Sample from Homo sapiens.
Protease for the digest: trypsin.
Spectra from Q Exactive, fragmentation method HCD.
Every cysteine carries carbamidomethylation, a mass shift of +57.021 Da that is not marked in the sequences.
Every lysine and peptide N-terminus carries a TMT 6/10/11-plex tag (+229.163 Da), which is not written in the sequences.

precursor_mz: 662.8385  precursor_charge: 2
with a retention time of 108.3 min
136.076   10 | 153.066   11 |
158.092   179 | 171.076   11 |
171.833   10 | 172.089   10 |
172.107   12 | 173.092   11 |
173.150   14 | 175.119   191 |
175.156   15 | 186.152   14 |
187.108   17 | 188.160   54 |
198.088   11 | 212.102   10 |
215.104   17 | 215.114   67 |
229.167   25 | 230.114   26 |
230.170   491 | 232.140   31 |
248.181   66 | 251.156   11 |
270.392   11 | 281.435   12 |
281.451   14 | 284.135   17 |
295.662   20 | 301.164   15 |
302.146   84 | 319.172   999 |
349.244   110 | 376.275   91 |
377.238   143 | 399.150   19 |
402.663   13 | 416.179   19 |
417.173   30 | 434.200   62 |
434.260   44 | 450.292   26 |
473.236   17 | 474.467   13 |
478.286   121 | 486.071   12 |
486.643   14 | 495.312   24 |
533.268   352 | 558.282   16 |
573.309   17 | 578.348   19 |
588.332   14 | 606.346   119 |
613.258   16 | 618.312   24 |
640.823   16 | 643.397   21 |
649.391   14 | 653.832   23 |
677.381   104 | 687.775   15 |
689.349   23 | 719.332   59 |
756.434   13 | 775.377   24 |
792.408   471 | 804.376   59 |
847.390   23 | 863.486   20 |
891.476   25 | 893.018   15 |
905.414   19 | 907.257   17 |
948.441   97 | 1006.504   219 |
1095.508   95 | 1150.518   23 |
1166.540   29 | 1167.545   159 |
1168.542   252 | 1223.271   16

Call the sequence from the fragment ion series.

Precursor: m/z 662.8385; charge: 2+; neutral mass: 1323.662 Da.

y series read C-terminus first; origin at water plus a proton (19.018):
y1 175.119: +156.101 = R
y2 232.140: +57.021 = G
y3 319.172: +87.032 = S
y4 434.200: +115.028 = D
y5 533.268: +99.068 = V
y? 719.332: +186.064 = a gap, perhaps W, or A + D, or E + G
y? 847.390: +128.058 = Q
y? 948.441: +101.051 = T
Last y -> MH+ (whole peptide): 376.23 = F with the terminal +229.16

b ions: N-terminus first, starting mass one proton (1.007):
b1 377.238: +376.231 = F with the terminal +229.16
b2 478.286: +101.048 = T
b3 606.346: +128.060 = Q
b4 677.381: +71.035 = A
b5 792.408: +115.027 = D
b6 891.476: +99.068 = V
b7 1006.504: +115.028 = D
Final b -> MH+ less water: 300.16 = a stretch that the mass alone does not identify

Record: peptide FTQADVDSGR, matched; mass 1323.662 Da, calculated.

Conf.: 0.99
Matched peaks: {"158.092": "y_1-NH3", "175.119": "y_1", "187.108": "int(DV-CO)", "212.102": "int(TQ-H2O)", "215.104": "int(DV)", "215.114": "y_2-NH3", "230.114": "int(TQ)", "230.170": "cleaved tag", "232.140": "y_2", "301.164": "y_3-H2O", "302.146": "y_3-NH3", "319.172": "y_3", "349.244": "a_1", "377.238": "b_1", "416.179": "int(TQAD)", "417.173": "y_4-NH3", "434.200": "y_4", "450.292": "a_2", "478.286": "b_2", "533.268": "y_5", "578.348": "a_3", "588.332": "b_3-H2O", "606.346": "b_3", "649.391": "a_4", "653.832": "precursor-H2O++", "677.381": "b_4", "719.332": "y_7", "775.377": "b_5-NH3", "792.408": "b_5", "847.390": "y_8", "863.486": "a_6", "891.476": "b_6", "948.441": "y_9", "1006.504": "b_7"}